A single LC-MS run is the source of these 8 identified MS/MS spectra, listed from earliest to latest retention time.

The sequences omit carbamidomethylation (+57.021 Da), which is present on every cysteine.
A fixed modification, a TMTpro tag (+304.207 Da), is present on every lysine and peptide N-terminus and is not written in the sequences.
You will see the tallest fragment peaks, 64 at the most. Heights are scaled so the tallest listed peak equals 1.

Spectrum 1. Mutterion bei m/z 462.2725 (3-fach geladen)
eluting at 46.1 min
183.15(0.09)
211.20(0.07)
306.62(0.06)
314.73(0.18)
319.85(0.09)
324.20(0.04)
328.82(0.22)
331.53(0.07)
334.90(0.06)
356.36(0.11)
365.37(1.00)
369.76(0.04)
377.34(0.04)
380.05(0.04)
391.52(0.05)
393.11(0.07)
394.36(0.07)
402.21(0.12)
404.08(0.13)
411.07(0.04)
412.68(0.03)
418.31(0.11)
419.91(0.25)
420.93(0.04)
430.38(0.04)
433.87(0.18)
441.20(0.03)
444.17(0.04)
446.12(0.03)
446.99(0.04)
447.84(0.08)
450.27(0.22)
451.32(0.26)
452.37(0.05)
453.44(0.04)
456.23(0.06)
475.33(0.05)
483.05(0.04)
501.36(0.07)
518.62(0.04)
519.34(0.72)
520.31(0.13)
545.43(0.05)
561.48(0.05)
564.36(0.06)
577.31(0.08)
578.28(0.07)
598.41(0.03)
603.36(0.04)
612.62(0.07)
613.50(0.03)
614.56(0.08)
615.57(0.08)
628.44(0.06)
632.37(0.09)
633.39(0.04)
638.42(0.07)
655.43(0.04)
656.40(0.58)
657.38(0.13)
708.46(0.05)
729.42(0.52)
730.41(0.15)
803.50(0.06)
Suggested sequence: LTHPITGWR
Confidence: 95%
PTMs: only the fixed ones
Explained intensity: 53%
Source protein: Lysophosphatidylcholine acyltransferase 2 (LPCAT2, Q7L5N7)
Residues: 95-103
Species: Homo sapiens
Precursor neutral mass: 1383.796 Da
Stretches of unproven order: L1-H3, I5-R9
Peak annotations: 365.37 -> y6^2 | 519.34 -> b2 or y4 | 656.40 -> b3 | 729.42 -> y6 | 328.82 -> b3^2 | 433.87 -> y7^2 or b5^2 | 730.41 -> y6+i | 657.38 -> b3+i | 356.36 -> y6-H2O^2 | 418.31 -> b1 or y3 | 632.37 -> y5 | 638.42 -> b3-H2O | 628.44 -> a3 | 377.34 -> b4^2 | 633.39 -> y5+i

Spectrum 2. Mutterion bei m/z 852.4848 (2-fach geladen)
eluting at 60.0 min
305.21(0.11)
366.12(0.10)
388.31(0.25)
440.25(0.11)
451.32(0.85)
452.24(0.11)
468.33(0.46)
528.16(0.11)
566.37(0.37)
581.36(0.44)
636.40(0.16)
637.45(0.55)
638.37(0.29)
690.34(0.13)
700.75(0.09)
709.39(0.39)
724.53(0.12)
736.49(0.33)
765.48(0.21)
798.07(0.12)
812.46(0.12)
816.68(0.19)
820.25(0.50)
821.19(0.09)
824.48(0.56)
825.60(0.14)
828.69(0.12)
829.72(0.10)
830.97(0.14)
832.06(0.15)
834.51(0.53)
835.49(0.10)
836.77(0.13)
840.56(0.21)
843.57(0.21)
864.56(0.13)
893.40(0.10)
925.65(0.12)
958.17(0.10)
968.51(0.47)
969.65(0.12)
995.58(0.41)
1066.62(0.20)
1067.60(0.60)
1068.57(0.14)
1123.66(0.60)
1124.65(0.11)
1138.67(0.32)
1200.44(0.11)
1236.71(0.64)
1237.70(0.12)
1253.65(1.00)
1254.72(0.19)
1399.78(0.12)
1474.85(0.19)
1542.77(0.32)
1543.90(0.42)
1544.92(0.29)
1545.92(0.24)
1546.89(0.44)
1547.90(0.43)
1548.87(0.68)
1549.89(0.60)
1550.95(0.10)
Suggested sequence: YLGAMQVADK
Confidence: 99%
PTMs: only the fixed ones
Explained intensity: 53%
Source protein: Beta-catenin-like protein 1 (CTNNBL1, Q8WYA6)
Residues: 448-457
Species: Homo sapiens
Precursor neutral mass: 1702.955 Da
Stretches of unproven order: none
Peak annotations: 1253.65 -> b9 | 451.32 -> y1 | 1236.71 -> y9 | 1123.66 -> y8 | 1067.60 -> b7 | 637.45 -> y3 | 968.51 -> b6 | 468.33 -> b1 | 581.36 -> b2 | 995.58 -> y6 | 709.39 -> b4 | 566.37 -> y2 | 736.49 -> y4 | 1138.67 -> b8 | 638.37 -> b3 | 843.57 -> prec-H2O^2 | 840.56 -> b5 | 1066.62 -> y7 | 1254.72 -> b9+i | 1068.57 -> b7+i | 864.56 -> y5 | 1237.70 -> y9+i | 812.46 -> a5 | 969.65 -> b6+i | 1124.65 -> y8+i | 440.25 -> a1 | 452.24 -> y1+i

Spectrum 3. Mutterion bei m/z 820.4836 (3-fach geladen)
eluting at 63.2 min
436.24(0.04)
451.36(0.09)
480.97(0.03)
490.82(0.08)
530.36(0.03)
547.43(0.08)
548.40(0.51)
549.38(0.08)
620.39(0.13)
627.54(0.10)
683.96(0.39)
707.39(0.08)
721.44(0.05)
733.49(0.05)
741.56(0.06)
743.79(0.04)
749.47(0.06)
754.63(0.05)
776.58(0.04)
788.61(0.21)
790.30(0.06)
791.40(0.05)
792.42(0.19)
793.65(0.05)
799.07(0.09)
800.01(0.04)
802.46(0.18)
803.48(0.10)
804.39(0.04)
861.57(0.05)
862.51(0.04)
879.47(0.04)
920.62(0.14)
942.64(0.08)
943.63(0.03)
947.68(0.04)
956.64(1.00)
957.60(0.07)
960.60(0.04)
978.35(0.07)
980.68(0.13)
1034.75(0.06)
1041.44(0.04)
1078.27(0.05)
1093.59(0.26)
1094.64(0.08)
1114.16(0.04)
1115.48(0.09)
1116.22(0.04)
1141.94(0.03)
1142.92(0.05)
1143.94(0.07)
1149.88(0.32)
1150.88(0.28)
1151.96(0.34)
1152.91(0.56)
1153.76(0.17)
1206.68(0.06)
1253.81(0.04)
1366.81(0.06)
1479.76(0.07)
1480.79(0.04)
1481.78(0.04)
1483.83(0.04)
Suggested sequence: SLDTASVDLCIKPK
Confidence: 99%
PTMs: only the fixed ones
Explained intensity: 50%
Source protein: Trimethyllysine dioxygenase, mitochondrial (TMLHE, Q9NVH6)
Residues: 94-107
Species: Homo sapiens
Precursor neutral mass: 2458.429 Da
Stretches of unproven order: L2-D3
Peak annotations: 956.64 -> b12^2 | 548.40 -> y2 | 683.96 -> b10^2 | 1093.59 -> b8 | 792.42 -> b5 | 920.62 -> y11^2 | 620.39 -> b3 | 980.68 -> y3 | 627.54 -> y5^2 | 451.36 -> y1 | 547.43 -> b8^2 or y4^2 | 549.38 -> y2+i | 1094.64 -> b8+i | 490.82 -> y3^2 | 1479.76 -> b11 | 1034.75 -> y13^2 | 741.56 -> y7^2 | 1206.68 -> b9 | 721.44 -> b4 | 879.47 -> b6 | 1253.81 -> y5 | 1480.79 -> b11+i | 960.60 -> b7-H2O | 530.36 -> y2-H2O

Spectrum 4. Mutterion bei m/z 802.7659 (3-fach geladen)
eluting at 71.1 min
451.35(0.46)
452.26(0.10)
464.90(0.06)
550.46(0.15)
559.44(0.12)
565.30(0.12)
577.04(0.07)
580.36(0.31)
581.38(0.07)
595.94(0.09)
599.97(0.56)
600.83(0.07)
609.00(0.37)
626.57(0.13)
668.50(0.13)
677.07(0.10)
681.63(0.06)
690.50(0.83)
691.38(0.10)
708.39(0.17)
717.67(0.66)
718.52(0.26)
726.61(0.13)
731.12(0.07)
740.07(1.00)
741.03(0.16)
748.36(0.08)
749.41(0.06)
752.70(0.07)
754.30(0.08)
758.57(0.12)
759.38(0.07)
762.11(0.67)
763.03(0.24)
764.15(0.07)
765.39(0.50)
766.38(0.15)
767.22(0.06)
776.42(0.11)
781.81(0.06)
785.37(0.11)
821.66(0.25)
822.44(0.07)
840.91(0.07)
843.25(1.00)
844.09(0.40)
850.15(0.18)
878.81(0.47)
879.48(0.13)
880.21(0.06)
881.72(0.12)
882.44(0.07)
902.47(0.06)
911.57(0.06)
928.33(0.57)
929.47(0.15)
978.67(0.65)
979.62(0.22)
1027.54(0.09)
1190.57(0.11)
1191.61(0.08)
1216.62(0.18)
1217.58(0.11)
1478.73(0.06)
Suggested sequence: SYYAINTVYVYGQEK
Confidence: 99%
PTMs: only the fixed ones
Explained intensity: 54%
Source protein: Mitochondrial Rho GTPase 1 (RHOT1, Q8IXI2)
Residues: 455-469
Species: Homo sapiens
Precursor neutral mass: 2405.276 Da
Stretches of unproven order: S1-I5, N6-T7
Peak annotations: 740.07 -> b10^2 | 690.50 -> b9^2 | 978.67 -> b14^2 | 928.33 -> y5 | 599.97 -> b8-H2O^2 | 765.39 -> y4 | 451.35 -> y1 | 609.00 -> b8^2 | 580.36 -> y2 | 821.66 -> b11^2 | 1216.62 -> b8 | 850.15 -> b12^2 | 708.39 -> y3 | 766.38 -> y4+i | 550.46 -> b7-H2O^2 | 929.47 -> y5+i | 559.44 -> b7^2 | 1217.58 -> b8+i | 1190.57 -> y7 | 452.26 -> y1+i | 1027.54 -> y6 | 595.94 -> y7^2 | 748.36 -> y4-NH3 | 1191.61 -> y7+i | 840.91 -> b12-H2O^2 | 581.38 -> y2+i | 902.47 -> b5 | 464.90 -> y5^2 | 1478.73 -> b10

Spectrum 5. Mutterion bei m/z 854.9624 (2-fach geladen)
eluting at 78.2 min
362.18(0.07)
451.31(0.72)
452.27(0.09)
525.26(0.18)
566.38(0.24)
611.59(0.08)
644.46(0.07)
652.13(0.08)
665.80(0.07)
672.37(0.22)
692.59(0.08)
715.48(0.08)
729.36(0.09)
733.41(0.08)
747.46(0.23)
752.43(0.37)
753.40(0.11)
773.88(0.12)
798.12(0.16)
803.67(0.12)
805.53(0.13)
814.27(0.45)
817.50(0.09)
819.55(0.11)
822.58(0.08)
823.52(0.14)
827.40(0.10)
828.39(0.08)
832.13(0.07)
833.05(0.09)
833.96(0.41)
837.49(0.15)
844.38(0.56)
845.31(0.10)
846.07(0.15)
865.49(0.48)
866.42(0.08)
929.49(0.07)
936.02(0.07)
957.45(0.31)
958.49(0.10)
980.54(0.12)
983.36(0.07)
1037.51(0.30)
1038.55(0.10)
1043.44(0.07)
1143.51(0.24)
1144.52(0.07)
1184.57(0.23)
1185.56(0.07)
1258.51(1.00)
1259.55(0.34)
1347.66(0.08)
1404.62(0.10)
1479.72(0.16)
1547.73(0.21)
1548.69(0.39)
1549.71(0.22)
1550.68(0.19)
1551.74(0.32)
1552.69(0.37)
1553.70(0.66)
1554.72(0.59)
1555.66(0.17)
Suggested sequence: GYFGDIWDK
Confidence: 99%
PTMs: only the fixed ones
Explained intensity: 50%
Source protein: Fatty-acid amide hydrolase 1 (FAAH, O00519)
Residues: 525-533
Species: Homo sapiens
Precursor neutral mass: 1707.910 Da
Stretches of unproven order: none
Peak annotations: 1258.51 -> b8 | 451.31 -> y1 | 844.38 -> b5 | 865.49 -> y4 | 752.43 -> y3 | 1259.55 -> b8+i | 957.45 -> b6 | 1037.51 -> y6 | 1143.51 -> b7 | 566.38 -> y2 | 1184.57 -> y7 | 672.37 -> b3 | 525.26 -> b2 | 846.07 -> prec-H2O^2 | 980.54 -> y5 | 753.40 -> y3+i | 958.49 -> b6+i | 1038.55 -> y6+i | 845.31 -> b5+i | 452.27 -> y1+i | 729.36 -> b4 | 866.42 -> y4+i | 1347.66 -> y8 | 644.46 -> a3 | 1185.56 -> y7+i | 362.18 -> b1 | 1144.52 -> b7+i | 929.49 -> a6

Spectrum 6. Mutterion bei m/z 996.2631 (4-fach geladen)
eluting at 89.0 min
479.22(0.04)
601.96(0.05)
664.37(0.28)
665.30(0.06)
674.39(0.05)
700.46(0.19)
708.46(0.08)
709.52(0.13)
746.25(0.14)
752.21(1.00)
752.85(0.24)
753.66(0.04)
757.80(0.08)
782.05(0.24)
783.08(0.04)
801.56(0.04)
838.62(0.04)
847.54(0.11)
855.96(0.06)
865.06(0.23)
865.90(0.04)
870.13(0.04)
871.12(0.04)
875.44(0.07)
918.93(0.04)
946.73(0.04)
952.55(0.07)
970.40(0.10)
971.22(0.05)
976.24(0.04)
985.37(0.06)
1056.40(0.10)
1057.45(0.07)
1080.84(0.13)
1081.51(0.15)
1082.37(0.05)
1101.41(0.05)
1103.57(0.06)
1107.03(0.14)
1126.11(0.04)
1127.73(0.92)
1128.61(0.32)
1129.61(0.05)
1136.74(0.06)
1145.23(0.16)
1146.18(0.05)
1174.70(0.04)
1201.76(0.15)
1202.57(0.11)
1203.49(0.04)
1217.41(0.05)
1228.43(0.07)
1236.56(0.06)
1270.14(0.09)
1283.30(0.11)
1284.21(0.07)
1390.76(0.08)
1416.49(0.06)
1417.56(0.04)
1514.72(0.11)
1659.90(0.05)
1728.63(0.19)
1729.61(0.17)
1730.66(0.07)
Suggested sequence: M(ox)VIPGGIDVNTYLQKPSQGMTAADDFFQGTR
Confidence: 99%
PTMs: oxidation on M1
Explained intensity: 43%
Source protein: Dihydropyrimidinase-related protein 1 (CRMP1, Q14194)
Residues: 64-94
Species: Homo sapiens
Precursor neutral mass: 3981.023 Da
Stretches of unproven order: M1-I3, P4-G6, I7-D8, N10-T11, P16-Q18, G19-M20, T21-A22, D24-R31
Peak annotations: 1127.73 -> b15^2 | 664.37 -> b3 | 865.06 -> y16^2 | 1728.63 -> y16 | 1729.61 -> y16+i | 1145.23 -> y18^2 | 1081.51 -> y17^2 | 1201.76 -> y19^2 | 1107.03 -> y28^3 | 709.52 -> b11^2 | 1283.30 -> y20^2 | 1056.40 -> y9 | 1390.76 -> y22^2 | 875.44 -> b6 | 1228.43 -> y11 | 1057.45 -> y9+i | 665.30 -> b3+i | 1103.57 -> b8 | 1416.49 -> y13 | 985.37 -> y8 | 1659.90 -> y28^2

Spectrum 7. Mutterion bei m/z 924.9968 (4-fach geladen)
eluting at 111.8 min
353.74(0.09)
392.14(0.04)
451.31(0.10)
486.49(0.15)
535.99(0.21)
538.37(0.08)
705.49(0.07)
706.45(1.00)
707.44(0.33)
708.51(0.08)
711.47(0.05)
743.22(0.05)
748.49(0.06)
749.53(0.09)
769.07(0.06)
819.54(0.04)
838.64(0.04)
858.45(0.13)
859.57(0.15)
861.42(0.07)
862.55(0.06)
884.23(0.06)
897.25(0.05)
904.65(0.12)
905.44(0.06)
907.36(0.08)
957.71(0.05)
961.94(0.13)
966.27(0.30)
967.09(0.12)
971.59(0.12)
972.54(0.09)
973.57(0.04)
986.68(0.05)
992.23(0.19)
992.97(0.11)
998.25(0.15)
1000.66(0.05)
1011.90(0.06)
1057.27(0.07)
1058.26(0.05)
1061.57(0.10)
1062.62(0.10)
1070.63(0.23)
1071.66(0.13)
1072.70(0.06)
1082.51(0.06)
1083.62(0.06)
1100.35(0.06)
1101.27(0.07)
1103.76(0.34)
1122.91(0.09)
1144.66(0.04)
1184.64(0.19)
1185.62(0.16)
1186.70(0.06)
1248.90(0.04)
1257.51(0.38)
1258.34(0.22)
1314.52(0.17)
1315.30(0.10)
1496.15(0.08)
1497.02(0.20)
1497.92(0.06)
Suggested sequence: VYGSFLVNPESGYNVSLLYDLENLPASK
Confidence: 90%
PTMs: only the fixed ones
Explained intensity: 58%
Source protein: Actin-related protein 2/3 complex subunit 2 (ARPC2, O15144)
Residues: 79-106
Species: Homo sapiens
Precursor neutral mass: 3695.958 Da
Stretches of unproven order: V1-S4, P9-S11, G12-Y13, N14-V15, S16-L18, Y19-L21, E22-N23, P25-A26
Peak annotations: 706.45 -> y4 | 1257.51 -> y20^2 | 707.44 -> y4+i | 966.27 -> b15^2 | 1070.63 -> b7 | 535.99 -> b7^2 | 1184.64 -> b8 | 1314.52 -> y21^2 | 1185.62 -> b8+i | 486.49 -> b6^2 | 859.57 -> b13^2 | 858.45 -> b5 | 1071.66 -> b7+i | 971.59 -> b6 | 1062.62 -> y7 | 451.31 -> y1 | 1122.91 -> b18^2 | 972.54 -> b6+i | 353.74 -> y4^2 | 749.53 -> b11^2 | 538.37 -> y2 | 1057.27 -> b17-H2O^2 | 884.23 -> y13^2 | 1000.66 -> b16-H2O^2 | 711.47 -> b4 | 819.54 -> y5

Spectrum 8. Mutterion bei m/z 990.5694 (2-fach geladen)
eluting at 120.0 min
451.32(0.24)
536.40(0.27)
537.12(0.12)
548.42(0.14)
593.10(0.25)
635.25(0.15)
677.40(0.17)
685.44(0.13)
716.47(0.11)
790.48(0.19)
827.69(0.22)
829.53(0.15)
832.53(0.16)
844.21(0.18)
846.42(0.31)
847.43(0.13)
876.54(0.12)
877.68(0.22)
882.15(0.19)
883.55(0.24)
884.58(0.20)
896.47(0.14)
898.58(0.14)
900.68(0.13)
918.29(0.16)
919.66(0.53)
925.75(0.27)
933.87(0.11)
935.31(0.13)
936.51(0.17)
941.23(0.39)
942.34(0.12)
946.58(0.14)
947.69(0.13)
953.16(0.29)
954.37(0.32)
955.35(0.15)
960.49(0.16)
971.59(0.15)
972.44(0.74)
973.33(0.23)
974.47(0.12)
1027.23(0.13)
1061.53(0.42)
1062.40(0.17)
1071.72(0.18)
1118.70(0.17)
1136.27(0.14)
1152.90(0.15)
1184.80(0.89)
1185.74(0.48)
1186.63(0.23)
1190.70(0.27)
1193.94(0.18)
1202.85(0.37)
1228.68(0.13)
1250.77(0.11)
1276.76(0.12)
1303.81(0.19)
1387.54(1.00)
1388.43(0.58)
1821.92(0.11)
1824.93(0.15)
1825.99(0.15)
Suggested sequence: TTGIIETQFSFK
Confidence: 90%
PTMs: only the fixed ones
Explained intensity: 19%
Precursor neutral mass: 1979.124 Da
Stretches of unproven order: T1-I4, S10-F11
Peak annotations: 919.66 -> b6 | 1061.53 -> y6 | 536.40 -> a3 | 1190.70 -> y7 | 451.32 -> y1 | 790.48 -> b5 | 1303.81 -> y8 | 1062.40 -> y6+i | 677.40 -> b4 | 832.53 -> y4 | 960.49 -> y5 | 685.44 -> y3

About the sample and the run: Organism(s): Homo sapiens. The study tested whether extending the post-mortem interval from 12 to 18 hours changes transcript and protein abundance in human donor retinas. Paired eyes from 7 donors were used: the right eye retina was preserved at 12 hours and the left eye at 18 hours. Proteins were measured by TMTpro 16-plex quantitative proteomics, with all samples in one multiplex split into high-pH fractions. Sample conditions: material: retina (macular punch inferior to fovea); mixed in multiplex: post-mortem interval 12 h and 18 h, 7 donors; fraction: high pH fraction 31% acetonitrile. Cleaved with trypsin. Spectra were recorded on Orbitrap Eclipse using CID fragmentation. Fragment masses are of low resolution, good to about 0.5 m/z.